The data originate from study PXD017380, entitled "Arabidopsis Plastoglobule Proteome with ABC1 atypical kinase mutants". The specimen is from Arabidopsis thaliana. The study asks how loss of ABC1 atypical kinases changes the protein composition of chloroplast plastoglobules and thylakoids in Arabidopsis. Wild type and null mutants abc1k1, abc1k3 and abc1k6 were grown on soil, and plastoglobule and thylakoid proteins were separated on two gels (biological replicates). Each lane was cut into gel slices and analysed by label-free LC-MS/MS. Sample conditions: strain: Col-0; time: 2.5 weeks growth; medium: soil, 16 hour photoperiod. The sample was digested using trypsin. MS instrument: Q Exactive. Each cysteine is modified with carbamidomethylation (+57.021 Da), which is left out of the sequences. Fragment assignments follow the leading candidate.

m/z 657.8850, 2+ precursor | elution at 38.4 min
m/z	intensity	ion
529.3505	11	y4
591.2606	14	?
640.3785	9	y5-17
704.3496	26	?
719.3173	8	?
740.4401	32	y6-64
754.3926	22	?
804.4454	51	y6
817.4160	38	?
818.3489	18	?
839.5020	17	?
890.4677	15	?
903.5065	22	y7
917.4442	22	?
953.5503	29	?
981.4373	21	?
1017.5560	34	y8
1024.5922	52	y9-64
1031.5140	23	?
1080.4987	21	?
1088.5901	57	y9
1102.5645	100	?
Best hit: LLANVM[Oxidation]QLLQR
Match probability: 99%
Mods: oxidation on M6 | Monoisotopic mass: 1313.7489 Da | Bond coverage: 5 of 10